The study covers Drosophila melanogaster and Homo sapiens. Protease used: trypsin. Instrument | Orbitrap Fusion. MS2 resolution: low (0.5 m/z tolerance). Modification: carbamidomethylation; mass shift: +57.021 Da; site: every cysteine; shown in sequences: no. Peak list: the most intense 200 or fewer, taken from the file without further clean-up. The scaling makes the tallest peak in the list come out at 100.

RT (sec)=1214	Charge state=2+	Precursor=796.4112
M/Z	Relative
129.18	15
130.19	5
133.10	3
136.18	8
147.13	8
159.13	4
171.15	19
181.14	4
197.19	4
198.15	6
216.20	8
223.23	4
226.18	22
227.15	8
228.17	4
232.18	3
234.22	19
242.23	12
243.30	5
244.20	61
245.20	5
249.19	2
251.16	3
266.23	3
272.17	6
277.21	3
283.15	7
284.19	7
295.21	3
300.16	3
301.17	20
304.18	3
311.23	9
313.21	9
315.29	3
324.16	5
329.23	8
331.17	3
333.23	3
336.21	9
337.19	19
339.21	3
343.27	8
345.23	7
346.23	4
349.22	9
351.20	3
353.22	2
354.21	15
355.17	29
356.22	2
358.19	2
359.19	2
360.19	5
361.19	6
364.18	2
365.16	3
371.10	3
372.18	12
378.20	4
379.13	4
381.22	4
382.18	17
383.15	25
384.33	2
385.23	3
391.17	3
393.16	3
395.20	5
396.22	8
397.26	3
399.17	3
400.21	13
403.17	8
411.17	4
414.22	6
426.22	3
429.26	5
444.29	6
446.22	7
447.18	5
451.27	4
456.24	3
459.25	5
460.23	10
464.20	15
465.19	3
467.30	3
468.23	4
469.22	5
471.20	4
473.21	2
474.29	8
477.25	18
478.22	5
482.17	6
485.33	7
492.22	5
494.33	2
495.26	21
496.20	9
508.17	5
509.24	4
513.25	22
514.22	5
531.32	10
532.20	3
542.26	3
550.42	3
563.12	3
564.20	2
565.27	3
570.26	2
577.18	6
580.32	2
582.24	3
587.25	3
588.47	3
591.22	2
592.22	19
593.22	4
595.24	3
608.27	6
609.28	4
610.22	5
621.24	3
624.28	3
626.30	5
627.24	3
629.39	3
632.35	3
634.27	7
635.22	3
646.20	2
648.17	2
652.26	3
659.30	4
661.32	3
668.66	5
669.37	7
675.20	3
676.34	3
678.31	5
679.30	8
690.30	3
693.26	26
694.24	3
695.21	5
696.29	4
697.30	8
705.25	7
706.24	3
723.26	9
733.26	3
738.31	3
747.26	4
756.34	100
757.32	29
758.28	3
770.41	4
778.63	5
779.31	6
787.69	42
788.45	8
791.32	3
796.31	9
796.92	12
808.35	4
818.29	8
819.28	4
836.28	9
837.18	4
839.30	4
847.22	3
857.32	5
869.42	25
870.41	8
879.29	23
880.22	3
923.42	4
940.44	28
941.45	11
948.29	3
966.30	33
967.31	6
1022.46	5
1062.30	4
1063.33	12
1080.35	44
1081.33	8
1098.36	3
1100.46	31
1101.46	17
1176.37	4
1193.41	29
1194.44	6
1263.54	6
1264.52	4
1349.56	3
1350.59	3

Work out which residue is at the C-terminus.
It is lysine (K).

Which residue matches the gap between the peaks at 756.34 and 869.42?
The difference is 113.08, which corresponds to leucine or isoleucine (L/I), residue mass 113.08.

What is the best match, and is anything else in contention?
LGASYCALPQSTVPK (99%)

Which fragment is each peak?
| m/z | ion |
|---|---|
| 147.13 | y1 |
| 171.15 | b2 |
| 226.18 | y2-H2O |
| 244.20 | y2 |
| 301.17 | a4 |
| 329.23 | b4 |
| 444.29 | y4 |
| 464.20 | a5 |
| 492.22 | b5 |
| 513.25 | y5-H2O |
| 531.32 | y5 |
| 532.20 | y5 isotope |
| 634.27 | b6-H2O |
| 635.22 | b6-H2O isotope |
| 652.26 | b6 |
| 659.30 | y6 |
| 705.25 | b7-H2O |
| 706.24 | b7-H2O isotope |
| 723.26 | b7 |
| 738.31 | y7-H2O |
| 756.34 | y7 |
| 757.32 | y7 isotope |
| 787.69 | prec-H2O(2+) |
| 818.29 | b8-H2O |
| 819.28 | b8-H2O isotope |
| 836.28 | b8 |
| 837.18 | b8 isotope |
| 869.42 | y8 |
| 870.41 | y8 isotope |
| 923.42 | y9-NH3 |
| 940.44 | y9 |
| 941.45 | y9 isotope |
| 1100.46 | y10 |
| 1101.46 | y10 isotope |
| 1263.54 | y11 |
| 1264.52 | y11 isotope |

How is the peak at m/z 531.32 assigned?
The ion y5 gives the peak at m/z 531.32; it corresponds to the last 5 residues (STVPK), charge 1+.